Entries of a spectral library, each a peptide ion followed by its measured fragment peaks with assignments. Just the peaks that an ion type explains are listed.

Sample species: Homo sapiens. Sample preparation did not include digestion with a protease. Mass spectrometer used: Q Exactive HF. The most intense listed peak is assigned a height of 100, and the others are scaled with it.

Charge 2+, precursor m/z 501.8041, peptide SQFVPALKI
1. 70.07 <37> = immonium P
2. 72.08 <22> = immonium V
3. 84.08 <27> = immonium K-17
4. 86.10 <100> = immonium L/I
5. 120.08 <33> = immonium F
6. 199.07 <13> = b2-17
7. 216.10 <83> = b2
8. 242.19 <23> = y2-18
9. 260.20 <26> = y2
10. 282.18 <31> = PAL internal
11. 363.17 <24> = b3
12. 373.28 <9> = y3
13. 410.28 <26> = PALK internal
14. 541.37 <72> = y5
15. 640.44 <14> = y6
16. 787.51 <18> = y7
Certainty: 0.99

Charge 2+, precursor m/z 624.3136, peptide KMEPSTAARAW
1. 101.11 <6> = a1
2. 104.05 <2> = immonium M
3. 189.09 <3> = ST internal
4. 205.10 <4> = y1
5. 242.13 <3> = b2-18
6. 243.12 <7> = b2-17
7. 260.14 <4> = b2
8. 371.17 <8> = b3-18
9. 372.16 <4> = b3-17
10. 389.19 <12> = b3
11. 762.39 <5> = y7
12. 859.44 <100> = y8
13. 988.49 <28> = y9
14. 1119.52 <37> = y10
Certainty: 0.99